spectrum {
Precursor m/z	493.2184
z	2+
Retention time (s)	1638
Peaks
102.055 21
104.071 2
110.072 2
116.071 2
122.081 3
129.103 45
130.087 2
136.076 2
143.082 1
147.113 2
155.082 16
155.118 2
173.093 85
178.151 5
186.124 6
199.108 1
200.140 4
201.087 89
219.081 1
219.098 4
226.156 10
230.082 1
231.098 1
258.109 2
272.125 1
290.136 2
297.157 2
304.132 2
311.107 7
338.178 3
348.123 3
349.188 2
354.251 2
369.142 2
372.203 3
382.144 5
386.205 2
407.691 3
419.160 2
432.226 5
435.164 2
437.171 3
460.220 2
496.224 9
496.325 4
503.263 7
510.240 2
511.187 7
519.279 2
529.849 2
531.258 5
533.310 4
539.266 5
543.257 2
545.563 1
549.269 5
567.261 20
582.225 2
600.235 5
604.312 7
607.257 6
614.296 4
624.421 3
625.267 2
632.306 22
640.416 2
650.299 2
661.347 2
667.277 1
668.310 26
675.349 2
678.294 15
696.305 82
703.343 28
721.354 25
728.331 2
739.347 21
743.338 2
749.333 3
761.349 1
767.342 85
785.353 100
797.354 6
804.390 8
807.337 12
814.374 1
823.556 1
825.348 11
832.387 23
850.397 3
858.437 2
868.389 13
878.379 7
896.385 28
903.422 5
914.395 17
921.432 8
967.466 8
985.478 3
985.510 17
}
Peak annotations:
mz,ion
102.055,immonium E
136.076,immonium Y
173.093,a2
186.124,int(GK)
201.087,b2
219.081,int(M[Oxidation]A)
219.098,y2
258.109,b3
272.125,y3-H2O
290.136,y3
311.107,int(YM[Oxidation])
348.123,int(M[Oxidation]AE)
349.188,int(GKY)
382.144,int(YM[Oxidation]A)
386.205,b4
419.160,y4-H2O
437.171,y4
496.224,int(GKYM[Oxidation])
510.240,int(KYM[Oxidation]A)
511.187,int(YM[Oxidation]AE)
531.258,b5-H2O
549.269,b5
582.225,y5-H2O
600.235,y5
632.306,b6-CH4SO
668.310,a6
678.294,b6-H2O
696.305,b6
703.343,b7-CH4SO
721.354,y7-CH4SO
728.331,y6
739.347,a7
749.333,b7-H2O
767.342,b7
785.353,y7
832.387,b8-CH4SO
850.397,y8-CH4SO
868.389,a8
878.379,b8-H2O
896.385,b8
914.395,y8
Proposed sequence: AEGKYM[Oxidation]AEA
ID confidence: high
Could also be: none found
Modified residues: oxidation on M6 | Molecular formula: C41H64N10O16S | Calculated monoisotopic mass: 984.4222 Da | Intensity explained: 73% | Bond coverage: 8 of 8 | Protein match: Mitochondrial import receptor subunit TOM70 (TOMM70, O94826) | Residues: 323-331 | Neutral mass: 984.422 Da

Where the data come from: The origin of the sample is Homo sapiens. Experimental condition: strain: HCT116; material: colon cancer cells. Peptides analyzed as is, no protease digest. Instrument: Orbitrap Fusion Lumos.